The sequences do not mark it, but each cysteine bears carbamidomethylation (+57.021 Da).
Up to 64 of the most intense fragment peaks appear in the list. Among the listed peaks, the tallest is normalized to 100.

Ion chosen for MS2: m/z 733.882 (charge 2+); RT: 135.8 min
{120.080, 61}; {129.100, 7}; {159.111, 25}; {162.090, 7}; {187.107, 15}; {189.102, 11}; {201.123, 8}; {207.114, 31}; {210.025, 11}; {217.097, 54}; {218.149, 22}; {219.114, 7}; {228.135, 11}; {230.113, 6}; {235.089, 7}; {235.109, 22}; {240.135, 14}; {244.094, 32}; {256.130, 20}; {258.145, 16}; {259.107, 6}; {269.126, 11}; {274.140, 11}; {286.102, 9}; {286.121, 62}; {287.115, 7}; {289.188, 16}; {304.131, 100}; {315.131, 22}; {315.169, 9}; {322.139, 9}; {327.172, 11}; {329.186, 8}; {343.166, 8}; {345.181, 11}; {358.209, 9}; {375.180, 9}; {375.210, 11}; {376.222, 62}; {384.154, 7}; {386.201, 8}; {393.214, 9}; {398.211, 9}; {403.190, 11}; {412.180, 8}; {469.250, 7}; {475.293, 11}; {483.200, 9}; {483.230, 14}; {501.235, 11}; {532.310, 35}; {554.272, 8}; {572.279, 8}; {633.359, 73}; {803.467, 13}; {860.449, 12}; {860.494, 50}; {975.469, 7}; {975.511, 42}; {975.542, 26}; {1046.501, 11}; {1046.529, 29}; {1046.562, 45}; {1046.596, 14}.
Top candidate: FSSVADGAVTGVSAAK
Estimated confidence: near certain, 99%
Modifications: none; Neutral mass: 1465.749 Da; Order not shown by the fragments: F1-S2, A8-V9, A15-K16
Peak assignments:
120.080 → immonium F
129.100 → y1-H2O
159.111 → SV-CO internal
187.107 → SV internal
201.123 → y2-NH3
207.114 → a2
217.097 → b2-H2O
218.149 → y2
228.135 → GAV internal
230.113 → SAA internal
235.109 → b2
240.135 → SVA-H2O internal
244.094 → ADG internal
256.130 → SSV-H2O internal
258.145 → SVA internal
274.140 → SSV internal
289.188 → y3
304.131 → b3-H2O
315.131 → ADGA internal
315.169 → GVSA internal
322.139 → b3
329.186 → GAVT internal
343.166 → VADG internal
345.181 → SSVA internal
358.209 → y4-H2O
376.222 → y4
403.190 → b4-H2O
475.293 → y5
532.310 → y6
633.359 → y7
803.467 → y9
860.494 → y10
975.511 → y11
1046.562 → y12

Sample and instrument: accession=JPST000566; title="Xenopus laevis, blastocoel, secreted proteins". The sample under study is from Xenopus laevis. Proteins were subjected to digestion with trypsin.